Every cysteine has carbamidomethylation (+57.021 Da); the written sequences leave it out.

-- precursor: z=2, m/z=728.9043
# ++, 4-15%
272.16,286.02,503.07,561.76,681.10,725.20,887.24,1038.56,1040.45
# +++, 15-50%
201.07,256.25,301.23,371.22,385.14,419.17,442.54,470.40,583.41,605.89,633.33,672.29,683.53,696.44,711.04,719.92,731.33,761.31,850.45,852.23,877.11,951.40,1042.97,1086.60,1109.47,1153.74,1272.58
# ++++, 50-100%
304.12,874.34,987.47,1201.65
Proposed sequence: LK[+14.0157]DVLLQVDDER
Certainty: 0.90
PTMs: methylation on K2
Explained intensity: 63%
Bonds covered: 9 of 11
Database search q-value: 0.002
Protein match: Myosin-9 (MYH9, P35579)
Observed mass: 1455.794 Da
Order taken from the database: V8-D9, E11-R12
Ions assigned: y2 = 304.12 | y3 = 419.17 | y5 = 633.33 | y6 = 761.31 | y7 = 874.34 | y8 = 987.47 | y9 = 1086.60 | y10 = 1201.65 | y11^2 = 672.29 | b2 = 256.25 | b3 = 371.22 | b4 = 470.40 | b5 = 583.41 | b6 = 696.44 | b9 = 1038.56 | b10 = 1153.74 | parent-H2O^2 = 719.92

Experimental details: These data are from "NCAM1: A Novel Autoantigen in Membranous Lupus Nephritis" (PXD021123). Origin (species): Homo sapiens. Enzymatic digestion was performed using trypsin. Spectra were recorded on Orbitrap Fusion Lumos using HCD fragmentation. Fragments were measured at unit resolution, so match them within 0.5 m/z.